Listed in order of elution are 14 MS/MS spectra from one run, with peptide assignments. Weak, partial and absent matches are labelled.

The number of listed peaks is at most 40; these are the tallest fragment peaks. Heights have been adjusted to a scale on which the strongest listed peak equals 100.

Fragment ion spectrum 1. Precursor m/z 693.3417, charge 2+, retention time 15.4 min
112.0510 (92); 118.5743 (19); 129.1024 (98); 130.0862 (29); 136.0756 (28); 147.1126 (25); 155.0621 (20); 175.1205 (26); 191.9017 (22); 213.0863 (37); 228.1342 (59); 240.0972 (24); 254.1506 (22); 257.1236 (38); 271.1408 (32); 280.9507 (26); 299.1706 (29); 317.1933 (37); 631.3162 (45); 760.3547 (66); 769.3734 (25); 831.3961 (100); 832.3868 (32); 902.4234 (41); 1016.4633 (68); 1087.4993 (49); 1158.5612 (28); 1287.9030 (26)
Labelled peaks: 175.1205 [y1 +R] | 317.1933 [y3 +AA] | 631.3162 [y6 +AQD] | 760.3547 [y7 +E] | 831.3961 [y8 +A] | 902.4234 [y9 +A] | 1016.4633 [y10 +N] | 1087.4993 [y11 +A] | 1158.5612 [y12 +A] | 228.1342 [b3 +GAV] | 299.1706 [b4 +A] | 257.1236 [internal-AAN]
Rank 1: GAVAANAAEAQDAAR
Assignment confidence: 99%
Also possible: nothing close
PTMs: none
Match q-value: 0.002
Protein: Succinate--CoA ligase [ADP-forming] subunit beta (sucC, A0AA91DFI4)

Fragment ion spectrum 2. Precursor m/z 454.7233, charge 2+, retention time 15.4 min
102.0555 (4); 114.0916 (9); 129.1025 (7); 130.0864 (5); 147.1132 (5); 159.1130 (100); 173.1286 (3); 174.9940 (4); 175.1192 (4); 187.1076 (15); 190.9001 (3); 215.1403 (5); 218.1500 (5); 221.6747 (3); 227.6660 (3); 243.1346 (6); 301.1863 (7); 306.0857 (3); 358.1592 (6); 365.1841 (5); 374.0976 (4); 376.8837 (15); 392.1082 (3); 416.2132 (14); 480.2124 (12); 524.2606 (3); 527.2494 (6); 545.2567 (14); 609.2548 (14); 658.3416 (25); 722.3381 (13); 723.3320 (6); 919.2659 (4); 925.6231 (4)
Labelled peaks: 147.1132 [y1 +K] | 218.1500 [y2 +A] | 365.1841 [y3 +M[Oxidation]] | 480.2124 [y4 +D] | 609.2548 [y5 +E] | 722.3381 [y6 +I] | 187.1076 [b2 +SV] | 129.1025 [y1-H2O] | 130.0864 [y1-NH3] | 301.1863 [y3-CH4SO] | 416.2132 [y4-CH4SO] | 545.2567 [y5-CH4SO] | 658.3416 [y6-CH4SO] | 159.1130 [a2] | 215.1403 [internal-IE-CO] | 243.1346 [internal-IE] | 358.1592 [internal-IED] | 102.0555 [Imm-E]
Rank 1: SVIEDM[Oxidation]AK
Assignment confidence: 98%
Also possible: nothing close
PTMs: oxidation on M6
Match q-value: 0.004
Protein: Trigger factor (tig, A0AA91DD60)

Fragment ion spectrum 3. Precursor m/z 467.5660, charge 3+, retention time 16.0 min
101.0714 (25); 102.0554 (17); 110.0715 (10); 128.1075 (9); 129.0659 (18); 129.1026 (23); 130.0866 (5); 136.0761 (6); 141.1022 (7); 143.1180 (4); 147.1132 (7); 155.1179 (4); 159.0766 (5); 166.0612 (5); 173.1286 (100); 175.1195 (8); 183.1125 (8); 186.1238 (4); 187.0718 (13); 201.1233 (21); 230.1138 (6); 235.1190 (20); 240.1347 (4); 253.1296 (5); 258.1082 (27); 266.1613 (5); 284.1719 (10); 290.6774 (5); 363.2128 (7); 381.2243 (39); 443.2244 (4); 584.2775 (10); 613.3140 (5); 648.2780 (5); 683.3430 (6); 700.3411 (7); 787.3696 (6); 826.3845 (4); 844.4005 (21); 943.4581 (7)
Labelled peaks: 147.1132 [y1 +K] | 284.1719 [y2 +H] | 381.2243 [y3 +P] | 613.3140 [y5 +TM] | 700.3411 [y6 +S] | 787.3696 [y7 +S] | 844.4005 [y8 +G] | 943.4581 [y9 +V] | 201.1233 [b2 +TV] | 129.1026 [y1-H2O] | 130.0866 [y1-NH3] | 266.1613 [y2-H2O] | 363.2128 [y3-H2O] | 826.3845 [y8-H2O] | 183.1125 [b2-H2O] | 683.3430 [b8-H2O] | 173.1286 [a2] | 101.0714 [internal-AG-CO] | 129.0659 [internal-AG] | 159.0766 [internal-GE-CO] | 187.0718 [internal-GE] | 235.1190 [internal-PH] | 258.1082 [internal-AGE] | 102.0554 [Imm-E] | 110.0715 [Imm-H]
Rank 1: TVAGEVGSSTMPHK
Assignment confidence: 99%
Also possible: nothing close
PTMs: none
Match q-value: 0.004

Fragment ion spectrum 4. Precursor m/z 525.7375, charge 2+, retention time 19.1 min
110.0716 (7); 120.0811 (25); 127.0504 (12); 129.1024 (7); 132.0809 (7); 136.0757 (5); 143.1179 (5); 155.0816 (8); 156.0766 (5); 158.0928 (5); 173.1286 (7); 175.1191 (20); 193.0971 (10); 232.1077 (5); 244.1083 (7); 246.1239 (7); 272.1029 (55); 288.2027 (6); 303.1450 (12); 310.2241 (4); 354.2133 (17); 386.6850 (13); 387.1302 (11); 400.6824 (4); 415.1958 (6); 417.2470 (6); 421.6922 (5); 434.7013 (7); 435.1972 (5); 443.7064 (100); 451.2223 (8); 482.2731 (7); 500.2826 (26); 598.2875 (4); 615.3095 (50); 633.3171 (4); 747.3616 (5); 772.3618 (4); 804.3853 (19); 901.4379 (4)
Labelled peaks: -
Rank 1: no peptide assigned
Seems to contain ions of: FPGNTDIER (2+, m/z 524.76): 175.1191 [y1] | 417.2470 [y3] | 633.3171 [y5] | 747.3616 [y6] | 804.3853 [y7] | 901.4379 [y8]

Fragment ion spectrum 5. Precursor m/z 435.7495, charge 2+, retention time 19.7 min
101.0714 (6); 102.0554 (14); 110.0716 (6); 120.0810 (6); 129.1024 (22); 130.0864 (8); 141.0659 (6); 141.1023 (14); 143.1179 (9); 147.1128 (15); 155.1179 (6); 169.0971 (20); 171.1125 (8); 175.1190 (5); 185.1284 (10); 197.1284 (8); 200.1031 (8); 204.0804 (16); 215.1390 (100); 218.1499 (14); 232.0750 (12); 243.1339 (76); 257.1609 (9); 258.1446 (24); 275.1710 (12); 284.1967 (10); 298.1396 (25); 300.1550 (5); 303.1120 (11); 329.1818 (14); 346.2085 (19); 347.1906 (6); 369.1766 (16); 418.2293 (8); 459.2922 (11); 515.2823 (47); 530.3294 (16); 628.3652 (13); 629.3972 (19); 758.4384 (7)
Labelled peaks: 147.1128 [y1 +K] | 218.1499 [y2 +A] | 347.1906 [y3 +E] | 418.2293 [y4 +A] | 515.2823 [y5 +P] | 258.1446 [y5²⁺] | 628.3652 [y6 +I] | 243.1339 [b2 +LE] | 129.1024 [y1-H2O] | 130.0864 [y1-NH3] | 329.1818 [y3-H2O] | 215.1390 [a2] | 141.1023 [internal-PA-CO] | 169.0971 [internal-PA] | 298.1396 [internal-PAE] | 369.1766 [internal-PAEA] | 102.0554 [Imm-E]
Rank 1: LEIPAEAK
Assignment confidence: 98%
Also possible: nothing close
PTMs: none
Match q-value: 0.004

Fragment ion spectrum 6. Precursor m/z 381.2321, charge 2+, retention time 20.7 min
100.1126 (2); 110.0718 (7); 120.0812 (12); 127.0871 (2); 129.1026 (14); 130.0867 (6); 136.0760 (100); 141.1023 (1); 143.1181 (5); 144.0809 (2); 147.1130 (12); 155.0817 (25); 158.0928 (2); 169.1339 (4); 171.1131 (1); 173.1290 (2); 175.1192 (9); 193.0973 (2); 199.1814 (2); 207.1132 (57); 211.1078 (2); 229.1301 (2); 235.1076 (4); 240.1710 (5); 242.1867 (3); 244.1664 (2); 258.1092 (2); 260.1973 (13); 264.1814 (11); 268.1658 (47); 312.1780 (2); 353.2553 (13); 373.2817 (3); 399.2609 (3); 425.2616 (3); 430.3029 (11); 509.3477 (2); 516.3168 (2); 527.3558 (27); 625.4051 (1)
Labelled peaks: 147.1130 [y1 +K] | 260.1973 [y2 +L] | 373.2817 [y3 +L] | 430.3029 [y4 +G] | 527.3558 [y5 +P] | 264.1814 [y5²⁺] | 235.1076 [b2 +AY] | 129.1026 [y1-H2O] | 130.0867 [y1-NH3] | 242.1867 [y2-H2O] | 207.1132 [a2] | 127.0871 [internal-PG-CO] | 143.1181 [internal-GL-CO] | 155.0817 [internal-PG] | 171.1131 [internal-GL] | 268.1658 [internal-PGL] | 136.0760 [Imm-Y]
Rank 1: AYPGLLK
Assignment confidence: 90%
Also possible: nothing close
PTMs: none
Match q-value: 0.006

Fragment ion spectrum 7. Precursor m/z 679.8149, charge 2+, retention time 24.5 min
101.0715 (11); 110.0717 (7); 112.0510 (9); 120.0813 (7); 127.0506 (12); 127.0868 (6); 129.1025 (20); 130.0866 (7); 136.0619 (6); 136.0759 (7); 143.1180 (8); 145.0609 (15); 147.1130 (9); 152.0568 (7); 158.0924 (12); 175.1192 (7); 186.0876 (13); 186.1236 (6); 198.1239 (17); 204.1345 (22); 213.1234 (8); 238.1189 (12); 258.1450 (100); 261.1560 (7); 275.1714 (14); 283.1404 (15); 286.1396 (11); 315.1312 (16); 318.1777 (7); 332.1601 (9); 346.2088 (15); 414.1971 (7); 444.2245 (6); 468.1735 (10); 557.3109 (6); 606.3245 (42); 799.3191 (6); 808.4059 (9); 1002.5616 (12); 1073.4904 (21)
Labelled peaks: -
Rank 1: unassigned

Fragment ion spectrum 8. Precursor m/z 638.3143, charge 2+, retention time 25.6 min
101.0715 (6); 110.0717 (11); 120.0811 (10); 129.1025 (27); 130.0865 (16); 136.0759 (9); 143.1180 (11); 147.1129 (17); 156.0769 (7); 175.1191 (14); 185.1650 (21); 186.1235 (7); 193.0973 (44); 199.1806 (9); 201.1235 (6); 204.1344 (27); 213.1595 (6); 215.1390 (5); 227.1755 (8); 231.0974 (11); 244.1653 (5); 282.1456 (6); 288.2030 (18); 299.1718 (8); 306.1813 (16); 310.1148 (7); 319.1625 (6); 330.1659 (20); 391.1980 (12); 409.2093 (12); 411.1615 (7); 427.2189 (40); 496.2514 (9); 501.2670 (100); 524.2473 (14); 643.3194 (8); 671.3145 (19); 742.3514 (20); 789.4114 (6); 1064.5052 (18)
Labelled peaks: -
Rank 1: not identified

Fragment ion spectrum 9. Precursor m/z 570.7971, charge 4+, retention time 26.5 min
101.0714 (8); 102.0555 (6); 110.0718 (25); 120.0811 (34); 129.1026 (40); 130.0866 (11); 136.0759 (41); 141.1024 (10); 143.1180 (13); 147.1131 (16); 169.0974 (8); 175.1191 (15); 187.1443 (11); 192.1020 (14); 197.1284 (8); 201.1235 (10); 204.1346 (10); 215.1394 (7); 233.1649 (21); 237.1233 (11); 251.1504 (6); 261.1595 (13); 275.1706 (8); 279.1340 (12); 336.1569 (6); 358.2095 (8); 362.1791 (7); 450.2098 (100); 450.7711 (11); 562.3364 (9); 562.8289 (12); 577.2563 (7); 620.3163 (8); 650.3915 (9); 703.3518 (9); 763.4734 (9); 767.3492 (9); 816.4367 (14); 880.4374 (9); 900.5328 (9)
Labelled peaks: 147.1131 [y1 +K] | 204.1346 [y2 +G] | 275.1706 [y3 +A] | 129.1026 [y1-H2O] | 130.0866 [y1-NH3] | 237.1233 [a2] | 102.0555 [Imm-E] | 110.0718 [Imm-H] | 136.0759 [Imm-Y]
Rank 1: YTINPAISHGISHEVGSIEAGK
Assignment confidence: 55%
Also possible: something else [45%]

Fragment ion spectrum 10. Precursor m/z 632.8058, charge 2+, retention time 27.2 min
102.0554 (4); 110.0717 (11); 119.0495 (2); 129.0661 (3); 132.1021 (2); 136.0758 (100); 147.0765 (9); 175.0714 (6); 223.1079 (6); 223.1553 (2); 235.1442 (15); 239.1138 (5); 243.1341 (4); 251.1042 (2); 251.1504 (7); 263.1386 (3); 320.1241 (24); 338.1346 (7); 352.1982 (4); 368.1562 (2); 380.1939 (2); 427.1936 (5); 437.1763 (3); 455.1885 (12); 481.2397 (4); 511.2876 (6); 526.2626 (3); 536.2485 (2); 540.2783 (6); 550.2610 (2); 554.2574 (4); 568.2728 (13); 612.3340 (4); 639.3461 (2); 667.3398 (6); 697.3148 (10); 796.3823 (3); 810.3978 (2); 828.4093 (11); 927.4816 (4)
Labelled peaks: 132.1021 [y1 +I] | 511.2876 [y4 +HLE] | 612.3340 [y5 +T] | 828.4093 [y7 +SE] | 927.4816 [y8 +V] | 175.0714 [b2 +SS] | 338.1346 [b3 +Y] | 243.1341 [y2-H2O] | 810.3978 [y7-H2O] | 320.1241 [b3-H2O] | 147.0765 [a2] | 223.1079 [internal-SY-CO] | 223.1553 [internal-HL-CO] | 235.1442 [internal-YV-CO] | 239.1138 [internal-TH] | 251.1042 [internal-SY] | 251.1504 [internal-HL] | 263.1386 [internal-YV] | 352.1982 [internal-THL] | 368.1562 [internal-ETH] | 380.1939 [internal-HLE] | 455.1885 [internal-SETH] | 481.2397 [internal-ETHL] | 102.0554 [Imm-E] | 110.0717 [Imm-H] | 136.0758 [Imm-Y]
Rank 1: SSYVSETHLEI
Assignment confidence: 90%
Also possible: nothing close
PTMs: none
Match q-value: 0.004
Protein: DNA-directed RNA polymerase subunit omega (rpoZ, A0A291IIE0)

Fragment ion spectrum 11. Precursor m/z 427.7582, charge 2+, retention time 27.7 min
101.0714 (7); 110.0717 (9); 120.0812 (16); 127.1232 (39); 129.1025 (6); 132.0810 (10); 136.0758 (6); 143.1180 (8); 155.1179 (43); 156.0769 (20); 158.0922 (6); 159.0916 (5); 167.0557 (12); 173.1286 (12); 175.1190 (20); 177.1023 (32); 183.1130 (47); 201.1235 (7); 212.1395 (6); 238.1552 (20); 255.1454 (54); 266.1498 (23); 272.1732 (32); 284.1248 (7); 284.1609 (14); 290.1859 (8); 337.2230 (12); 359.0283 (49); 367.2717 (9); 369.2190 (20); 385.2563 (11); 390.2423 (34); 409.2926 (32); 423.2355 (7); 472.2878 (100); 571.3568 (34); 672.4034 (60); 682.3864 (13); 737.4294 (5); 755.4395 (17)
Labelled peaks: 755.4395 [y6] | 201.1235 [b2 +VT] | 290.1859 [b5²⁺ +LHK] | 129.1025 [y1-H2O] | 737.4294 [y6-H2O] | 369.2190 [y6-H2O²⁺] | 183.1130 [b2-H2O] | 173.1286 [a2] | 110.0717 [Imm-H]
Rank 1: VTLHKEK
Assignment confidence: 35%
Also possible: something else [65%]

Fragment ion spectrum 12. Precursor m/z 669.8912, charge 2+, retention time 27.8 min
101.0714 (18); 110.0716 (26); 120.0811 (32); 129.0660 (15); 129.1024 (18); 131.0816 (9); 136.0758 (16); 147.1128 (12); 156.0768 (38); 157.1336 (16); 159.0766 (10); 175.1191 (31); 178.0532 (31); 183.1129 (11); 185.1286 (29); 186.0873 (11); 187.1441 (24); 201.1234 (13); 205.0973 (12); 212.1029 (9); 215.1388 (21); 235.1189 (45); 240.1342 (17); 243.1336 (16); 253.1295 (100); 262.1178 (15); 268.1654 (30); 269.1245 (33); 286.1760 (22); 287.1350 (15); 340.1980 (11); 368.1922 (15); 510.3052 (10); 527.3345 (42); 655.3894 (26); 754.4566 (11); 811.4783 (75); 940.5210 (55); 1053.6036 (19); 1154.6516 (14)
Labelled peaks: 175.1191 [y1 +R] | 527.3345 [y5] | 655.3894 [y6 +Q] | 754.4566 [y7 +V] | 811.4783 [y8 +G] | 940.5210 [y9 +E] | 1053.6036 [y10 +L] | 1154.6516 [y11 +T] | 185.1286 [b2 +IA] | 286.1760 [b3 +T] | 510.3052 [y5-NH3] | 268.1654 [b3-H2O] | 157.1336 [a2] | 240.1342 [internal-PAA] | 368.1922 [internal-QPAA] | 101.0714 [Imm-Q]
Rank 1: IATLEGVQPAALR
Assignment confidence: 99%
Also possible: nothing close
PTMs: none
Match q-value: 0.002

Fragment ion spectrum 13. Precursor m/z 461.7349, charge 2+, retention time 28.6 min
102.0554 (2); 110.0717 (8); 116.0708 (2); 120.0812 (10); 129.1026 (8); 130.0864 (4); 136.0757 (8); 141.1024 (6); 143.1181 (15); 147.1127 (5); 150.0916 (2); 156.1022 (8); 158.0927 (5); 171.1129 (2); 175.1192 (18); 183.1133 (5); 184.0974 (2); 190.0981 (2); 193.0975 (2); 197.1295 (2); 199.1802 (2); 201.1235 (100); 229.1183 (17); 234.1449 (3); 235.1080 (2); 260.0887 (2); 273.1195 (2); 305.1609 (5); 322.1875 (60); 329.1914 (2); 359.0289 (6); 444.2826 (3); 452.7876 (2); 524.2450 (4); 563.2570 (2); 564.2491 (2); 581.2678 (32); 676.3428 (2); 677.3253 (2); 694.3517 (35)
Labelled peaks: 175.1192 [y1 +R] | 322.1875 [y2 +F] | 524.2450 [y4 +SD] | 581.2678 [y5 +G] | 694.3517 [y6 +L] | 229.1183 [b2 +DI] | 158.0927 [y1-NH3] | 305.1609 [y2-NH3] | 563.2570 [y5-H2O] | 676.3428 [y6-H2O] | 677.3253 [y6-NH3] | 201.1235 [a2] | 143.1181 [internal-LG-CO] | 171.1129 [internal-LG] | 260.0887 [internal-GSD] | 120.0812 [Imm-F]
Rank 1: DILGSDFR
Assignment confidence: 90%
Also possible: nothing close
PTMs: none
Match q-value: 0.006

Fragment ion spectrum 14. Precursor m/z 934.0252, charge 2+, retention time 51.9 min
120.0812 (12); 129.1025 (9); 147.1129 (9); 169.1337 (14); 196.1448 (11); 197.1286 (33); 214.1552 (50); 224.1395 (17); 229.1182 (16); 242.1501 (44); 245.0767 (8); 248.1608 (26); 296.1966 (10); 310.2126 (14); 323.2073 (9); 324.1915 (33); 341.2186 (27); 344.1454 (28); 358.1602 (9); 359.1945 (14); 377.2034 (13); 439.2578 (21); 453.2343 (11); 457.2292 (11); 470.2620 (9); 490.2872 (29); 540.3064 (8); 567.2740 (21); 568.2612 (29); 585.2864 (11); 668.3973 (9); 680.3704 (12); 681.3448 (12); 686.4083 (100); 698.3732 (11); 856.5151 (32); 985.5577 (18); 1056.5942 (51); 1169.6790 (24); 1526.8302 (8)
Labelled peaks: 147.1129 [y1 +K] | 248.1608 [y2 +T] | 377.2034 [y3 +E] | 490.2872 [y4 +L] | 686.4083 [y6 +PV] | 856.5151 [y8 +GL] | 985.5577 [y9 +E] | 1056.5942 [y10 +A] | 1169.6790 [y11 +I] | 1526.8302 [y14 +EDL] | 242.1501 [b2 +QL] | 341.2186 [b3 +V] | 470.2620 [b4 +E] | 585.2864 [b5 +D] | 698.3732 [b6 +L] | 129.1025 [y1-H2O] | 359.1945 [y3-H2O] | 668.3973 [y6-H2O] | 224.1395 [b2-H2O] | 323.2073 [b3-H2O] | 324.1915 [b3-NH3] | 453.2343 [b4-NH3] | 567.2740 [b5-H2O] | 568.2612 [b5-NH3] | 681.3448 [b6-NH3] | 214.1552 [a2] | 169.1337 [internal-PV-CO] | 197.1286 [internal-PV] | 229.1182 [internal-VE] | 245.0767 [internal-ED] | 310.2126 [internal-LPV] | 344.1454 [internal-VED] | 358.1602 [internal-EDL] | 439.2578 [internal-PVLE] | 457.2292 [internal-LVED] | 540.3064 [internal-PVLET]
Rank 1: QLVEDLIAEGLPVLETK
Assignment confidence: 99%
Also possible: nothing close
PTMs: none
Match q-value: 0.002
Protein: Cobyric acid synthase (A1356_10495, A0A177MXR6)

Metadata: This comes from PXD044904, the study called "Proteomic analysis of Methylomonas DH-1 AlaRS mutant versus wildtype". Taxon: Methylomonas sp. Conditions of this sample: strain: DH-1; material: cells; medium: nitrate mineral salts medium with 20% methane. Cleavage enzyme: trypsin. Spectra were acquired by HCD fragmentation; the instrument was Q Exactive Plus.